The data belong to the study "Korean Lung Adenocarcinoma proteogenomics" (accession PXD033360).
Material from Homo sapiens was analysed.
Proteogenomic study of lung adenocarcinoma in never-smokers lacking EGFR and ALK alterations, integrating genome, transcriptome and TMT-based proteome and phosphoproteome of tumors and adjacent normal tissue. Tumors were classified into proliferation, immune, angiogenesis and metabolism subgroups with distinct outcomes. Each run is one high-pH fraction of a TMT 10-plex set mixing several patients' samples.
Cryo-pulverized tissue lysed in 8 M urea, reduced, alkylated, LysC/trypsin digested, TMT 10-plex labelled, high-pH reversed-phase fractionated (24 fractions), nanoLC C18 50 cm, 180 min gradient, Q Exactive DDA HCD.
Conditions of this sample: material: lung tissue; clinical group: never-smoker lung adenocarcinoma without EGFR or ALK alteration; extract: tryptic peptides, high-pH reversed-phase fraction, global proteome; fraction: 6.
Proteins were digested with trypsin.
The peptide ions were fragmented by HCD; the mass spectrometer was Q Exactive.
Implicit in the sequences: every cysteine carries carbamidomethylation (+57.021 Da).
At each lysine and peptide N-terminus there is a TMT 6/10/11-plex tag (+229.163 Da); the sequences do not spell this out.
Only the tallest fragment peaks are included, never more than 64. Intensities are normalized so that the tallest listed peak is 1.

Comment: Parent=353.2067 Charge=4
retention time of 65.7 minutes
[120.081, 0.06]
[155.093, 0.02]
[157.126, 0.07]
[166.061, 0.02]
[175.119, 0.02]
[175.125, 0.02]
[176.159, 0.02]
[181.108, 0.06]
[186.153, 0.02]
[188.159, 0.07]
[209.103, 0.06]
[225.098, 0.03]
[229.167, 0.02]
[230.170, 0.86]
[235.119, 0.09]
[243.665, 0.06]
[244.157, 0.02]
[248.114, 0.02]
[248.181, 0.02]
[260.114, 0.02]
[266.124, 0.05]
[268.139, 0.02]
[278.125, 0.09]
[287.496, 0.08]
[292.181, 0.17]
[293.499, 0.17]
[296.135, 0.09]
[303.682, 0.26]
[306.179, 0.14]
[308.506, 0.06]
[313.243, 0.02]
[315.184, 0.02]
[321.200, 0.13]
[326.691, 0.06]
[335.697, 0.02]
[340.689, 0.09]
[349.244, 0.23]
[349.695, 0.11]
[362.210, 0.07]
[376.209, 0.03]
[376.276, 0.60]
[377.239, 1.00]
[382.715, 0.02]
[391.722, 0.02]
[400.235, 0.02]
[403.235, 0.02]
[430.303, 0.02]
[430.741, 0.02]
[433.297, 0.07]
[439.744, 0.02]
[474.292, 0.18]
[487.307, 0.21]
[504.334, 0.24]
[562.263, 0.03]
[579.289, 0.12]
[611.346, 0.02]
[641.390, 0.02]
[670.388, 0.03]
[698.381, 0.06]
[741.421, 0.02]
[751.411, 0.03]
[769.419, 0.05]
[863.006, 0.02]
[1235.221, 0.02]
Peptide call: FPHSAHQK
Confidence in the match: 99%
Other candidates: -
Calculated mass: 1408.7981 Da
Mass error: -0.3 ppm
Cleavages seen: 7 of 7
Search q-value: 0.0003
Protein: Large ribosomal subunit protein eL14 (RPL14, P50914)
Organism: Homo sapiens
Order not shown by the fragments: none
What each peak is:
120.081: immonium F
181.108: internal AH-CO
209.103: internal AH
225.098: internal HS
230.170: whole tag
235.119: internal PH
244.157: y2-NH3++
266.124: internal HQ
278.125: internal HSA-H2O
296.135: internal HSA
306.179: b3++
321.200: y3++
340.689: b4-H2O++
349.244: a1
349.695: b4++
376.209: b5-H2O++
376.276: y1
377.239: b1
391.722: y5-NH3++
400.235: y5++
474.292: b2
487.307: y2-NH3
504.334: y2
611.346: b3
641.390: y3
670.388: a4
698.381: b4
741.421: a5
751.411: b5-H2O
769.419: b5